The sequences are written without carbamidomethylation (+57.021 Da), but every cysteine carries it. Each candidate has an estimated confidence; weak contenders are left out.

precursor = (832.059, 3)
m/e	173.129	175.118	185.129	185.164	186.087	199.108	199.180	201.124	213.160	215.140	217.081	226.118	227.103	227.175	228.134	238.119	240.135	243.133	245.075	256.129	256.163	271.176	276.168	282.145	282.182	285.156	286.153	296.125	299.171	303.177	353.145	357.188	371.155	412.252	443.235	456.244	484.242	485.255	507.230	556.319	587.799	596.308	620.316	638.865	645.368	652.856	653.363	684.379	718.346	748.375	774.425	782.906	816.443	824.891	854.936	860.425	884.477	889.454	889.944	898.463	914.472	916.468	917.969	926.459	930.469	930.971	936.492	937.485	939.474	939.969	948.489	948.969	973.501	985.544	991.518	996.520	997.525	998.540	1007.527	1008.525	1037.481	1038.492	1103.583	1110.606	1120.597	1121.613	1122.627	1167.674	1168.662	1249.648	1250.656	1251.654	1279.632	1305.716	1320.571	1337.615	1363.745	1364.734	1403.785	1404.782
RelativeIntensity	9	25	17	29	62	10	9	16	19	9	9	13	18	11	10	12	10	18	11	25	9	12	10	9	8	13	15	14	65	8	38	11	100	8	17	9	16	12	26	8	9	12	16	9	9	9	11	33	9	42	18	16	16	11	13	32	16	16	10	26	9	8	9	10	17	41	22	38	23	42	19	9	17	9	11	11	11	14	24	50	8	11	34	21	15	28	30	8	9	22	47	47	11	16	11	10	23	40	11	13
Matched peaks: y1 = 175.12, b2 = 286.15, y3 = 303.18, b3 = 357.19, y5-CH4SO = 443.24, y5 = 507.23, y6-CH4SO = 556.32, y12^2 = 587.80, y6 = 620.32, y8-CH4SO = 684.38, y8 = 748.38, y10-H2O = 930.47, y10 = 948.49, b12 = 1320.57
Hits:
1. VWAFLGDGETDEPESLGAIGM[Oxidation]AGR	90%
Modifications: oxidation on M21; Theoretical neutral mass: 2493.1482 Da; Bonds covered: 9 of 23; Source protein: Pyruvate dehydrogenase E1 component (aceE, Q1LP44); Position in protein: 231-254; Protein's organism: Cupriavidus metallidurans; Observed mass: 2493.155 Da

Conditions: The sample under study is from Cupriavidus metallidurans CH34. Experimental condition: medium: Tris-buffered mineral salt medium with sodium gluconate. The digesting enzyme was trypsin. Setup: Orbitrap Exploris 480, HCD.